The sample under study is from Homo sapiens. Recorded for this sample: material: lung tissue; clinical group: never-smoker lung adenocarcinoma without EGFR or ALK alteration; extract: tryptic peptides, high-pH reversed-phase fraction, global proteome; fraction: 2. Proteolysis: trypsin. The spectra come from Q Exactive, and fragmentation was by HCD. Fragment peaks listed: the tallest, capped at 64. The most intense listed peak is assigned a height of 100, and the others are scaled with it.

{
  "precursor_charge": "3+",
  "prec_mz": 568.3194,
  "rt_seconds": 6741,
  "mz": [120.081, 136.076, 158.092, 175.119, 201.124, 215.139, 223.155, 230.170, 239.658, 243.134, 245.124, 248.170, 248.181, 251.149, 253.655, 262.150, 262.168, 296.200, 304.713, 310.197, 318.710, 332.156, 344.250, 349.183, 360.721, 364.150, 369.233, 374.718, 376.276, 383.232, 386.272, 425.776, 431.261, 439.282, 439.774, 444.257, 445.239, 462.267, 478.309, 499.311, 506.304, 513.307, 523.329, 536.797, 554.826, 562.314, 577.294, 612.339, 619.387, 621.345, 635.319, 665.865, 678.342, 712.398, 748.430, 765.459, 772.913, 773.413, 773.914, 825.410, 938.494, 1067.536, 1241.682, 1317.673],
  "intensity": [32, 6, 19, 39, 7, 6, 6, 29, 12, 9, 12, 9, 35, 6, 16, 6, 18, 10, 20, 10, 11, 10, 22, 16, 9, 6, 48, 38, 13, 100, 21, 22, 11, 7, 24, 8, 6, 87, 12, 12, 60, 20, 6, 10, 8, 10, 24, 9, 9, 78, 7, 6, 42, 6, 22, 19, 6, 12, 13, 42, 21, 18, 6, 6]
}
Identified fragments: 175.119 y1 +R; 262.150 y2 +S; 349.183 y3 +S; 462.267 y4 +L; 577.294 y5 +D; 678.342 y6 +T; 825.410 y7 +F; 938.494 y8 +I; 1067.536 y9 +E; 1317.673 y11 +HI; 386.272 b1 +(+229.16)-R; 523.329 b2 +H; 262.168 b2²⁺; 318.710 b3²⁺ +I; 765.459 b4 +E; 383.232 b4²⁺; 439.774 b5²⁺ +I; 513.307 b6²⁺ +F; 1241.682 b8 +TD; 621.345 b8²⁺; 158.092 y1-NH3; 245.124 y2-NH3; 332.156 y3-NH3; 444.257 y4-H2O; 445.239 y4-NH3; 506.304 b2-NH3; 253.655 b2-NH3²⁺; 619.387 b3-NH3; 310.197 b3-NH3²⁺; 748.430 b4-NH3; 374.718 b4-NH3²⁺; 431.261 b5-NH3²⁺; 554.826 b7-H2O²⁺; 612.339 b8-H2O²⁺; 712.398 b10-H2O²⁺; 562.314 parent-H2O³⁺; 201.124 int(LS); 215.139 int(IE-CO); 223.155 int(HI-CO); 243.134 int(IE); 251.149 int(HI); 364.150 int(FTD); 120.081 immonium F; 230.170 cleaved tag
Top hit: (+229.16)-RHIEIFTDLSSR
Posterior probability: 0.99
Could also be: none in contention
Calculated monoisotopic mass: 1701.9365 Da; Mass error: -0.1 ppm; Bonds covered: 11 of 11; Protein match: X-ray repair cross-complementing protein 5 (XRCC5, P13010); Order not shown by the fragments: none